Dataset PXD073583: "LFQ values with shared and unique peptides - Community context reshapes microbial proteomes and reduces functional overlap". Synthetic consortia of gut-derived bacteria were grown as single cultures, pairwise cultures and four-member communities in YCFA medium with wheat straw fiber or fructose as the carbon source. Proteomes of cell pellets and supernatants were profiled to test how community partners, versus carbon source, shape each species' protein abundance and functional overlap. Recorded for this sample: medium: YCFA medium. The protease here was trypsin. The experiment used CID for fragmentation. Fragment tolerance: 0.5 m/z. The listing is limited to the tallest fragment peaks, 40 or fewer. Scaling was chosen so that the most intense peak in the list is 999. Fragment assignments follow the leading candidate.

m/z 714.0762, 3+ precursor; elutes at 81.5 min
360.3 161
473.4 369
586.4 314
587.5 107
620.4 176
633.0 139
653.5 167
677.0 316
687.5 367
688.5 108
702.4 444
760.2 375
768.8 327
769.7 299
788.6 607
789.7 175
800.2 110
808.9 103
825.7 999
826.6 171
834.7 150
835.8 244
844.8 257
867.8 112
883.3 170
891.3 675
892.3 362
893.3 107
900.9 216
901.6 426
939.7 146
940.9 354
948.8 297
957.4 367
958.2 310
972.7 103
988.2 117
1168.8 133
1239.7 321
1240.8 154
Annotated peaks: 360.3 = y3 | 473.4 = y4 | 586.4 = y5 | 687.5 = y6 | 788.6 = y7 | 901.6 = y8 | 972.7 = y9 | 808.9 = y15^2 | 844.8 = y16^2 | 900.9 = y17^2 | 957.4 = y18^2 | 653.5 = b6 | 1168.8 = b11 | 1239.7 = b12 | 620.4 = b12^2 | 677.0 = b13^2 | 834.7 = b16^2 | 891.3 = b17^2 | 940.9 = b18^2 | 800.2 = y15-18^2 | 948.8 = y18-18^2 | 825.7 = b16-18^2 | 587.5 = y5+i | 688.5 = y6+i | 789.7 = y7+i | 1240.8 = b12+i
Matches: {"LLIIAEDVDGEALTTLIVNK": "99%"}
PTMs: none | Molecular formula: C96H166N22O32 | Share of listed intensity explained: 69% | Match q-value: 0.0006 | Precursor neutral mass: 2139.207 Da | Residues whose order the peaks leave open: D7-E11, N19-K20